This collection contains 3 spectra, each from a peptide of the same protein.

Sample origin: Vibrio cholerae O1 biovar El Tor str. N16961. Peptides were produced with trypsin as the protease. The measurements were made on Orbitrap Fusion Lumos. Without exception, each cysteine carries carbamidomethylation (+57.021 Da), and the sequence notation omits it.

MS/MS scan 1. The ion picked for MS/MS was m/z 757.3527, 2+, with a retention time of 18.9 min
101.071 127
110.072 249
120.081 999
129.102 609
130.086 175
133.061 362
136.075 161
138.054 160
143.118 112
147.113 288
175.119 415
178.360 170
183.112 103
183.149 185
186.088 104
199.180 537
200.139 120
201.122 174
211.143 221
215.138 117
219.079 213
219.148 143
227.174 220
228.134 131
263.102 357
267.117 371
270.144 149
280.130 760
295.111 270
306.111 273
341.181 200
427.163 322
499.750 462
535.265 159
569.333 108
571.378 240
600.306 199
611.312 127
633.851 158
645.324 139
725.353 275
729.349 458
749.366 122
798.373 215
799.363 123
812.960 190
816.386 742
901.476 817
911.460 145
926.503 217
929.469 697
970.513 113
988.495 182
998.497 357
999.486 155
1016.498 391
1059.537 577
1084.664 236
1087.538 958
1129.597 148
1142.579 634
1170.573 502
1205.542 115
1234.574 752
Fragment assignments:
y1 +N: 133.061
y2 +F: 280.130
y3 +M[Oxidation]: 427.163
b5: 600.306
b6 +E: 729.349
b7 +S: 816.386
b8 +I: 929.469
b9 +S: 1016.498
b10 +A: 1087.538
b11 +M[Oxidation]: 1234.574
y2-NH3: 263.102
b7-H2O: 798.373
b7-NH3: 799.363
b8-H2O: 911.460
b9-H2O: 998.497
b9-H2O++: 499.750
b10-H2O++: 535.265
b11-CH4SO: 1170.573
a8: 901.476
a10: 1059.537
p-CH4SO++: 725.353
int. IS-H2O: 183.112
int. IS: 201.122
int. AM[Oxidation]: 219.079
int. M[Oxidation]F-CO: 267.117
int. M[Oxidation]F: 295.111
int. SAM[Oxidation]: 306.111
immonium F: 120.081
Peptide call: RISNEESISAM[Oxidation]FN 0.99

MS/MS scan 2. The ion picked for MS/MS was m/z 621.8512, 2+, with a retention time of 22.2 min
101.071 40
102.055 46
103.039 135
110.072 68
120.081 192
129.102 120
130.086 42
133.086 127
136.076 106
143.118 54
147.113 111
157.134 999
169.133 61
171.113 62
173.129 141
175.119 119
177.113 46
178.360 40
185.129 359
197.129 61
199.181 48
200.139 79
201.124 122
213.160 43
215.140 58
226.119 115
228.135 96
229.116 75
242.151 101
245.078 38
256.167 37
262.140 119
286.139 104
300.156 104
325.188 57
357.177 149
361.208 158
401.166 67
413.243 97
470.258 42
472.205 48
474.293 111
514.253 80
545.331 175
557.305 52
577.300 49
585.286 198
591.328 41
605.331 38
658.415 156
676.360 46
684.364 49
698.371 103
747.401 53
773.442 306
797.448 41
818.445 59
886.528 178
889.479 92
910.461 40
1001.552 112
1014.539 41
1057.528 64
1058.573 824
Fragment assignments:
y1 +K: 147.113
y2 +D: 262.140
y3 +V: 361.208
y4 +I: 474.293
y5 +A: 545.331
y6 +I: 658.415
y7 +D: 773.442
y8 +I: 886.528
y9 +D: 1001.552
y10 +G: 1058.573
b2 +AL: 185.129
b3 +G: 242.151
b4 +D: 357.177
b5 +I: 470.258
b6 +D: 585.286
b7 +I: 698.371
y1-H2O: 129.102
y1-NH3: 130.086
a2: 157.134
int. LG-CO: 143.118
int. LG: 171.113
int. DI-CO: 201.124
int. IV: 213.160
int. DI: 229.116
int. LGD: 286.139
int. DIA: 300.156
int. GDID: 401.166
int. IDIA: 413.243
Peptide call: ALGDIDIAIVDK 0.99
Apparently also in the isolation window: VQPVTDSVSPQVVAAIAAAVHQHR/4 at m/z 620.84, with y1 175.119, b2 228.135, b3 325.188, y4 577.300, y5 676.360, y6 747.401, y8 889.479

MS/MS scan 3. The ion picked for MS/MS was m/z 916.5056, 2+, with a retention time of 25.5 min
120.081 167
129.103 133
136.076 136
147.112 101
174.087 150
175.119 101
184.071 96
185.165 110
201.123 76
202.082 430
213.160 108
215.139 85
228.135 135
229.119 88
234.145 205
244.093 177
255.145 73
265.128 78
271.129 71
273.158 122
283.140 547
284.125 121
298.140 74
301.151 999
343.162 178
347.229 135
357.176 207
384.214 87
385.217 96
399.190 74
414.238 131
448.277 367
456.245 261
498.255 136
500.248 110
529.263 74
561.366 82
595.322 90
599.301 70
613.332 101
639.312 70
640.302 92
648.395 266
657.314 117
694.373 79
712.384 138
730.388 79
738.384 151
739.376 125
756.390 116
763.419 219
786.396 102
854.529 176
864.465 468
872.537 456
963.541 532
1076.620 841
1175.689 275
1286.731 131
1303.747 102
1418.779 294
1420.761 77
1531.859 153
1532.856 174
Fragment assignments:
y1 +K: 147.112
y2 +S: 234.145
y3 +L: 347.229
y4 +T: 448.277
y5 +I: 561.366
y6 +S: 648.395
y7 +D: 763.419
y8 +T: 864.465
y9 +V: 963.541
y10 +I: 1076.620
y11 +V: 1175.689
y12 +Q: 1303.747
y13 +D: 1418.779
y14 +L: 1531.859
b2 +NS: 202.082
b3 +V: 301.151
b4 +L: 414.238
b5 +D: 529.263
b7 +QV: 756.390
y1-H2O: 129.103
y12-NH3: 1286.731
b2-H2O: 184.071
b3-H2O: 283.140
b3-NH3: 284.125
b6-H2O: 639.312
b7-H2O: 738.384
a2: 174.087
a3: 273.158
int. VL-CO: 185.165
int. VT: 201.123
int. VL: 213.160
int. IT: 215.139
int. QV: 228.135
int. LD: 229.119
int. DQ: 244.093
int. DQV: 343.162
int. LDQ: 357.176
int. VLDQ: 456.245
y14 13C: 1532.856
Peptide call: NSVLDQVIVTDSITLSK 0.99

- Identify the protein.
  Ribose-phosphate pyrophosphokinase (prs, Q9KQ22).

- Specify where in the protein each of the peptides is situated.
  ALGDIDIAIVDK (183-194), NSVLDQVIVTDSITLSK (263-279), RISNEESISAMFN (302-314).

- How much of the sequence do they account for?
  The covered part amounts to 42 of 314 residues (13%).